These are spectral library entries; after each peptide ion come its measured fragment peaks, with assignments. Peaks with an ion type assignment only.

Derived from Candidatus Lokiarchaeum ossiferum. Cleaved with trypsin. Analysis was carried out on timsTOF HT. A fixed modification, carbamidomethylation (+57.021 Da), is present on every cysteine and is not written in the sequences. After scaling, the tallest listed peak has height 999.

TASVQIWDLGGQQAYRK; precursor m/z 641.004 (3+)
[315.166,312] internal SVQ
[359.189,172] b4
[568.295,494] y10++
[635.324,177] precursor-NH3+++
[652.830,182] y11-NH3++
[661.340,999] y11++
[665.379,162] y5
[717.879,410] y12++
[773.395,148] y13-NH3++
[781.910,588] y13++
[831.434,245] y14++
[850.454,593] y7
[866.445,179] y15-NH3++
[874.957,827] y15++
[907.472,743] y8
[1020.573,137] y9
[1135.595,302] y10
[1321.673,219] y11
Posterior probability: 99%

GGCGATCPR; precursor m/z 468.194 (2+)
[255.141,20] y2-NH3
[272.171,74] y2
[275.078,34] b3
[402.658,106] y7-NH3++
[432.201,58] y3
[459.687,133] precursor-NH3++
[533.252,375] y4
[587.264,44] y5-NH3
[604.283,250] y5
[661.306,999] y6
[821.344,16] y7
Posterior probability: 99%